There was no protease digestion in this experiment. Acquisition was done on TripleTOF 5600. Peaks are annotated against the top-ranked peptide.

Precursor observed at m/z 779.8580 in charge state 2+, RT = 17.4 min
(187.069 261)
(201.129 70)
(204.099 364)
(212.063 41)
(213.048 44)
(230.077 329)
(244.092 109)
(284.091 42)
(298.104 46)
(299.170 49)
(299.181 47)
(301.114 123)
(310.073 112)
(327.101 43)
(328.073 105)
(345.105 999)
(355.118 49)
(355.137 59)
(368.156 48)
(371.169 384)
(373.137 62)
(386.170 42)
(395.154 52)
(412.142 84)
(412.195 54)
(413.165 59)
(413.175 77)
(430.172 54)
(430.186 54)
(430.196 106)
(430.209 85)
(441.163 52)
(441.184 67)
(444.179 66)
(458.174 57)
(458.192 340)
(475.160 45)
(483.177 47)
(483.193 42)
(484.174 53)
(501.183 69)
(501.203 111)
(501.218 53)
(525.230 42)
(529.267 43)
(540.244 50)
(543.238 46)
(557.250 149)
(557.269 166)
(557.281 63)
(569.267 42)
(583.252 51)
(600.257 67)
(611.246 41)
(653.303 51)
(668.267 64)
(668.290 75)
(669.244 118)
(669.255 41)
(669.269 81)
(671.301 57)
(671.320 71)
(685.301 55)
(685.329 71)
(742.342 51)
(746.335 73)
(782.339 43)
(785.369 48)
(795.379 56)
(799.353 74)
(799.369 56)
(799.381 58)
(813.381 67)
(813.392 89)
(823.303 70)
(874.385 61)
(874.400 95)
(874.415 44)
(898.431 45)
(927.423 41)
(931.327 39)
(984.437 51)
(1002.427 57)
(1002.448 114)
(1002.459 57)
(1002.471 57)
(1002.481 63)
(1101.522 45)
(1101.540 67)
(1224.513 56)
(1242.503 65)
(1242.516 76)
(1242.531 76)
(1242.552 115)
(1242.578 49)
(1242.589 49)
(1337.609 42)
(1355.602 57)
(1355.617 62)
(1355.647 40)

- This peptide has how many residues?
  Length: 15 residues.

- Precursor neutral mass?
  1557.701 Da, where the mass equals 2 times (m/z − 1.00728).

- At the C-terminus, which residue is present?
  The residue is glycine (G).

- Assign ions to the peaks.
  187.069 = y2-NH3 | 204.099 = y2 | 212.063 = b2-H2O | 213.048 = b2-NH3 | 230.077 = b2 | 244.092 = int. DQ | 299.170 = y3-H2O | 301.114 = int. DQG | 327.101 = b3-H2O | 328.073 = b3-NH3 | 345.105 = b3 | 373.137 = int. EDQ | 386.170 = int. QGAE | 430.196 = a4 | 441.163 = b4-NH3 | 444.179 = int. AEDQ | 458.192 = b4 | 529.267 = a5 | 540.244 = b5-NH3 | 557.250 = b5 | 600.257 = y6-NH3 | 668.290 = b6-NH3 | 685.329 = b6 | 742.342 = b7 | 746.335 = y7 | 795.379 = b8-H2O | 799.353 = y8-H2O | 813.381 = b8 | 874.385 = y9 | 984.437 = y10-H2O | 1002.448 = y10 | 1101.522 = y11 | 1224.513 = b12-H2O | 1242.516 = b12 | 1337.609 = b13-H2O | 1355.602 = b13

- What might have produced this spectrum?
  DNDIVQGAEDQGIQG
Match confidence: 0.99

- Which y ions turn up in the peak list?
  y2, y7, y9, y10 and y11.

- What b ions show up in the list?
  b2, b3, b4, b5, b6, b7, b8, b12 and b13.